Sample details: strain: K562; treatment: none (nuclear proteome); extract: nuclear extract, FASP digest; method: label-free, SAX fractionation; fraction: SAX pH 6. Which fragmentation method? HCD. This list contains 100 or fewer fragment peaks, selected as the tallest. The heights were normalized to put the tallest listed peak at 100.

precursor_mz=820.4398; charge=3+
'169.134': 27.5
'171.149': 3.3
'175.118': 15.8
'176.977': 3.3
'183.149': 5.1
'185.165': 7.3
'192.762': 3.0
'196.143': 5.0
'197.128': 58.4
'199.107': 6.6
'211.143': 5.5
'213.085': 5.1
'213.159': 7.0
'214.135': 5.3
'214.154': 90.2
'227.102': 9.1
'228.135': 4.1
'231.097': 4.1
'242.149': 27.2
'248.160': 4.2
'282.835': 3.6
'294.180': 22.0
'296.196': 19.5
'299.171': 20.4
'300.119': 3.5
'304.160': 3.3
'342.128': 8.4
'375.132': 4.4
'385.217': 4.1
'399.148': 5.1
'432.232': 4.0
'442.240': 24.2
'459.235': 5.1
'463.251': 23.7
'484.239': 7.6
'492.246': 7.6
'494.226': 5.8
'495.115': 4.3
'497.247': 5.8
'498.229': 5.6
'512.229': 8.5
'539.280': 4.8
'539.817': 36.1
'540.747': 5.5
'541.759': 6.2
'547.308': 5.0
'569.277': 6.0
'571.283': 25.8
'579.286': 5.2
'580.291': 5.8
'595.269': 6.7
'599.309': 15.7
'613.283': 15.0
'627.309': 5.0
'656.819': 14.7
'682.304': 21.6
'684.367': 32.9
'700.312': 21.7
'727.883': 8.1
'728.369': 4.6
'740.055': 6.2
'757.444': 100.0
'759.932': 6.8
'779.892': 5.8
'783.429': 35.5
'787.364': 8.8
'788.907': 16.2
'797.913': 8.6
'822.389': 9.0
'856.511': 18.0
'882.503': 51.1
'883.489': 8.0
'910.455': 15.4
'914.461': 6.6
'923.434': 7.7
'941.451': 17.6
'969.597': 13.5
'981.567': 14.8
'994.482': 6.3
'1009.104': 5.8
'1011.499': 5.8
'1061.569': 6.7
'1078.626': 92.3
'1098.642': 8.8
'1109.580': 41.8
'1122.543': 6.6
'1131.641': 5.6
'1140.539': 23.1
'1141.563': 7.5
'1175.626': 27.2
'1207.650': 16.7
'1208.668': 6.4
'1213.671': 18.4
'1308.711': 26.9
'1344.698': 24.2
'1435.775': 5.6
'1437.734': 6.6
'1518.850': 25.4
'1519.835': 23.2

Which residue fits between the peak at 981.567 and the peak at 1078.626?
Between the peaks lies a gap of 97.059, matching proline (P), for which the residue mass is 97.053.

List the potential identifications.
QIPEN[Deamidated]GLTSPLTEPVVVLEGHTK
Probability: 98%
Competing matches: none in contention

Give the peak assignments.
  214.154 a2
  242.149 b2
  248.160 y2
  296.196 int. PVV
  342.128 int. PEN[Deamidated]
  385.217 y3
  399.148 int. PEN[Deamidated]G
  442.240 y4
  539.817 y10²⁺
  571.283 y5
  613.283 int. PEN[Deamidated]GLT
  684.367 y6
  740.055 y21³⁺
  759.932 y14²⁺
  783.429 y7
  882.503 y8
  923.434 b9-H2O
  941.451 b9
  981.567 y9
  1078.626 y10
  1109.580 y21²⁺
  1207.650 y11
  1308.711 y12
  1518.850 y14